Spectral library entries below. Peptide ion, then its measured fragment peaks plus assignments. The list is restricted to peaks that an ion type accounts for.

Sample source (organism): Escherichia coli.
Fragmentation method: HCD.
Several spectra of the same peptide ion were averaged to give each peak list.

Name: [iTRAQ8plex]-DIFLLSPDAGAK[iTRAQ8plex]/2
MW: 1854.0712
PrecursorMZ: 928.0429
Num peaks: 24
200.104 4 AGA internal
213.088 4 PD internal
284.125 3 PDA internal
305.211 14 cleaved tag
420.238 100 b1+
451.318 27 y1+
505.329 9 a2+
522.355 6 y2+
533.324 34 b2+
579.378 9 y3+
650.415 21 y4+
652.405 10 a3+
680.393 45 b3+
765.479 9 a4+
793.477 39 b4+
862.495 22 y6+
878.568 3 a5+
906.563 22 b5+
949.528 17 y7+
975.583 8 b6-H2O+
993.595 13 b6+
1062.611 9 y8+
1205.670 5 b8+
1322.757 5 y10+
Chance of being right: 99%

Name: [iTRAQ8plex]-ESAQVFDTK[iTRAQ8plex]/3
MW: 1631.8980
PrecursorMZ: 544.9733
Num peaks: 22
101.072 31 imm Q
131.083 7 SA-CO internal
159.077 7 SA internal
200.104 7 AQ internal
235.109 8 FD-CO internal
263.104 12 FD internal
305.212 19 cleaved tag
434.256 45 b1+
451.319 45 y1+
493.299 7 a2+
503.277 29 b2-H2O+
521.288 36 b2+
552.367 40 y2+
564.330 11 a3+
574.317 14 b3-H2O+
592.326 46 b3+
649.384 9 y3-H2O+
667.395 30 y3+
692.387 16 a4+
720.386 100 b4+
814.466 18 y4+
819.453 21 b5+
Chance of being right: 99%

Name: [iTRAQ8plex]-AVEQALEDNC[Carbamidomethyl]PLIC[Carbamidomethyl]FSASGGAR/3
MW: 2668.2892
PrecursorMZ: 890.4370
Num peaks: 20
101.072 29 imm Q
102.056 39 imm E
133.044 31 imm C(cam)
175.120 41 y1+
305.211 26 cleaved tag
376.249 58 b1+
447.234 18 y5+
475.319 45 b2+
534.283 18 LIC[Carbamidomethyl]F internal
604.362 34 b3+
605.295 31 y7+
732.422 45 b4+
752.374 36 y8+
803.459 70 b5+
912.404 100 y9+
916.548 36 b6+
1025.491 47 y10+
1045.592 22 b7+
1160.615 20 b8+
1235.630 77 y12+
Chance of being right: 99%

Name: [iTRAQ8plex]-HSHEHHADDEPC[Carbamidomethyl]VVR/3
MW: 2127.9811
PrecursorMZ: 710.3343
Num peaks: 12
110.072 100 imm H
175.120 21 y1+
305.212 12 cleaved tag
466.736 6 b5++
535.267 8 b6++
599.275 9 y10++
630.346 28 y5+
759.383 16 y6+
795.407 12 b4+
874.416 12 y7+
1060.476 35 y9+
1197.521 17 y10+
Chance of being right: 99%

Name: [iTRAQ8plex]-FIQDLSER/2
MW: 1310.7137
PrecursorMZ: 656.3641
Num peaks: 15
101.072 22 imm Q
102.056 17 imm E
158.093 15 y1-NH3+
175.120 100 y1+
305.210 25 cleaved tag
374.169 12 y3-NH3+
391.195 9 y3+
424.285 16 a1+
452.279 58 b1+
504.281 74 y4+
565.365 15 b2+
619.306 12 y5+
747.366 27 y6+
808.452 30 b4+
860.450 42 y7+
Chance of being right: 99%